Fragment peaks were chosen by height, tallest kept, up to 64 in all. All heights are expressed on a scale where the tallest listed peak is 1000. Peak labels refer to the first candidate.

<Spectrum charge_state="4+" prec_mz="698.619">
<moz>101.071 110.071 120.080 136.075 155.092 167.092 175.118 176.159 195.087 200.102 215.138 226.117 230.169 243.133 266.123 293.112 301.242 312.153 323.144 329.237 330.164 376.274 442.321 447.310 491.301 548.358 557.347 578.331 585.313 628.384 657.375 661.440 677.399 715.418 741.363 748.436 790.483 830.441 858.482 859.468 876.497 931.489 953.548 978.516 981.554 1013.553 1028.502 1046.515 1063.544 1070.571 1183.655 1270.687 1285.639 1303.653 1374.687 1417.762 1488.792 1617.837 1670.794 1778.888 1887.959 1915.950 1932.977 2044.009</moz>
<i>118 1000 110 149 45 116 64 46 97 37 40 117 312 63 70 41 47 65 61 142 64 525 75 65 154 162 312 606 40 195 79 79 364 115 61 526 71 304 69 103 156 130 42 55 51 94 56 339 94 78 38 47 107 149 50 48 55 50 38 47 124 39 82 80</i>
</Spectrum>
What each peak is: [(376.274, "y1"), (491.301, "y2"), (578.331, "y3"), (677.399, "y4"), (748.436, "y5"), (876.497, "y6"), (1013.553, "y7"), (1070.571, "y8"), (1183.655, "y9"), (1270.687, "y10"), (1417.762, "y11"), (1488.792, "y12"), (1617.837, "y13"), (1303.653, "b10"), (1374.687, "b11"), (1778.888, "b15"), (1915.950, "b16"), (2044.009, "b17"), (858.482, "y6-H2O"), (859.468, "y6-NH3"), (1285.639, "b10-H2O"), (1887.959, "a16"), (167.092, "GH-CO internal"), (195.087, "GH internal"), (200.102, "QA internal"), (266.123, "HQ internal"), (323.144, "GHQ internal"), (101.071, "immonium Q"), (110.071, "immonium H"), (120.080, "immonium F"), (230.169, "cleaved tag")]
Sequence: VLDASDTDK(tmt)EAFSIGHQAVSDK(tmt)
Confidence: near certain
Molecular formula: C115[13C]8H197N29[15N]2O42
Calculated monoisotopic mass: 2790.4441 Da
Protein's organism: Nematostella vectensis
Precursor neutral mass: 2790.447 Da
Order taken from the database: V1-K9

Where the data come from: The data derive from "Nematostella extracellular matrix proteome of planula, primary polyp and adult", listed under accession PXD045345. Sample: Nematostella vectensis. Experimental condition: material: decellularized mesoglea (extracellular matrix). Cleavage enzyme: trypsin. Spectra were acquired on Q Exactive.